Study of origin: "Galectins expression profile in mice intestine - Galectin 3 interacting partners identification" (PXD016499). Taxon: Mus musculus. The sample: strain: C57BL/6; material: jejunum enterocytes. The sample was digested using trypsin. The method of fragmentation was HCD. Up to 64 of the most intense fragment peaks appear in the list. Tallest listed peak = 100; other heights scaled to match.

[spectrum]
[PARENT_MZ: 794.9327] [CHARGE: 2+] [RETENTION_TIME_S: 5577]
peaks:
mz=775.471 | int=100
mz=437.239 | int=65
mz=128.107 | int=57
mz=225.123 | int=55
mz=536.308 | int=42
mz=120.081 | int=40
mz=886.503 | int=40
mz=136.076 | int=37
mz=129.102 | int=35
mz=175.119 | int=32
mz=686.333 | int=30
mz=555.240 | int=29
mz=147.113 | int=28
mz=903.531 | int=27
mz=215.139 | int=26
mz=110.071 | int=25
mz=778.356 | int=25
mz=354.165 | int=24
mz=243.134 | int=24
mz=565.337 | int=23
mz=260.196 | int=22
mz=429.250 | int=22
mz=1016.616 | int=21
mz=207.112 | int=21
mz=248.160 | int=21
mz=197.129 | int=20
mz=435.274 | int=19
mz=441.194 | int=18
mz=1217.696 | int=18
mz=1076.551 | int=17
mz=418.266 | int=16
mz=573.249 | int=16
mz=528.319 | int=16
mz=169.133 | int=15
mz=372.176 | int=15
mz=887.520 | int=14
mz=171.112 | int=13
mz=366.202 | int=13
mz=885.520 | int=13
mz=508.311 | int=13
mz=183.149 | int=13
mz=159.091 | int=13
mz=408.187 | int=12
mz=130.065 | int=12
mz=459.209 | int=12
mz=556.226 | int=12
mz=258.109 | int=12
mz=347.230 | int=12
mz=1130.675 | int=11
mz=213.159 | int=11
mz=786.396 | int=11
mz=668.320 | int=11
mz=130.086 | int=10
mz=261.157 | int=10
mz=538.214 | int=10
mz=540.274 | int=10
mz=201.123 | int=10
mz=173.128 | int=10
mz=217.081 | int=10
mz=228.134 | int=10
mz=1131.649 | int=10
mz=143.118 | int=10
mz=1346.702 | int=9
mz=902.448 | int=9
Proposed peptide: (ac)-LSESNIQPIFAVTK (prob. 0.90)
Chemical formula: C72H117N17O23
Precursor error: +0.0 ppm
Bonds covered: 11 of 13
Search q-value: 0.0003
Precursor neutral mass: 1587.851 Da
Order not fixed by the main ion series: L1-S2, P8-I9
Fragment assignments:
| m/z | ion |
|---|---|
| 120.081 | imm. F |
| 128.107 | a1 |
| 129.102 | y1-H2O |
| 130.086 | y1-NH3 |
| 143.118 | int AV-CO |
| 147.113 | y1 |
| 171.112 | int AV |
| 173.128 | int VT-CO |
| 201.123 | int VT |
| 215.139 | a2 |
| 217.081 | int SE |
| 225.123 | b2-H2O |
| 228.134 | int NI |
| 243.134 | b2 |
| 248.160 | y2 |
| 347.230 | y3 |
| 354.165 | b3-H2O |
| 372.176 | b3 |
| 418.266 | y4 |
| 429.250 | int PIFA |
| 441.194 | b4-H2O |
| 459.209 | b4 |
| 528.319 | int PIFAV |
| 555.240 | b5-H2O |
| 556.226 | b5-NH3 |
| 565.337 | y5 |
| 573.249 | b5 |
| 668.320 | b6-H2O |
| 686.333 | b6 |
| 775.471 | y7 |
| 885.520 | y8-H2O |
| 886.503 | y8-NH3 |
| 903.531 | y8 |
| 1016.616 | y9 |
| 1217.696 | y11 |